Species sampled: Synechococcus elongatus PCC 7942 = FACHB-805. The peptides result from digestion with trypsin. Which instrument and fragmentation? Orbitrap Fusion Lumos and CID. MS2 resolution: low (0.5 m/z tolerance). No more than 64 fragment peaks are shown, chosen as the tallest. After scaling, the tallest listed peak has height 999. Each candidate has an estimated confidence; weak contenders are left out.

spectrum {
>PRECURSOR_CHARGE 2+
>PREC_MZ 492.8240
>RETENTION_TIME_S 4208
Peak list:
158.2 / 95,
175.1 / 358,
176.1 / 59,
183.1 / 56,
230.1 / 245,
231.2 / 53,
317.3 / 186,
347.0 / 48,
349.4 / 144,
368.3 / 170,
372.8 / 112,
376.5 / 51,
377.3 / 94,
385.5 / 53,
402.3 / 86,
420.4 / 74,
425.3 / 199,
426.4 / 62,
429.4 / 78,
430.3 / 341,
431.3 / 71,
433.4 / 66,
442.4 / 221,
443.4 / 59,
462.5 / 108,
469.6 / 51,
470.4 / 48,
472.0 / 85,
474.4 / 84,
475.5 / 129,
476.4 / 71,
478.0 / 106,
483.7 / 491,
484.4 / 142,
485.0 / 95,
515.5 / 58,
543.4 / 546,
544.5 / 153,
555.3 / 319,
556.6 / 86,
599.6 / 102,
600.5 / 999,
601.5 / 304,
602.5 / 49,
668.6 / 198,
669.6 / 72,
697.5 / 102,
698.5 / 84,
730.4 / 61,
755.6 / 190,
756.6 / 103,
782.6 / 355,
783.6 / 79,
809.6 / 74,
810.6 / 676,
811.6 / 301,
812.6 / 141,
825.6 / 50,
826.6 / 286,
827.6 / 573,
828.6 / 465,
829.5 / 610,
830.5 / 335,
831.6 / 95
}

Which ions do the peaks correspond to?
175.1 is y1+ | 385.5 is y3+ | 442.4 is y4+ | 555.3 is y5+ | 668.6 is y6+ | 317.3 is b1+ | 430.3 is b2+ | 543.4 is b3+ | 600.5 is b4+ | 697.5 is b5+ | 810.6 is b6+ | 158.2 is y1-NH3+ | 368.3 is y3-NH3+ | 425.3 is y4-NH3+ | 402.3 is a2+ | 515.5 is a3+ | 483.7 is precursor-H2O++ | 426.4 is y4-NH3+ M+1 | 431.3 is b2+ M+1 | 443.4 is y4+ M+1 | 544.5 is b3+ M+1 | 601.5 is b4+ M+1 | 811.6 is b6+ M+1

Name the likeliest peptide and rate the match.
[+229.1629]-SILGPLR [0.99]

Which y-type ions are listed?
y1, y3, y4, y5 and y6.

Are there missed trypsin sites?
Missed cleavages: none.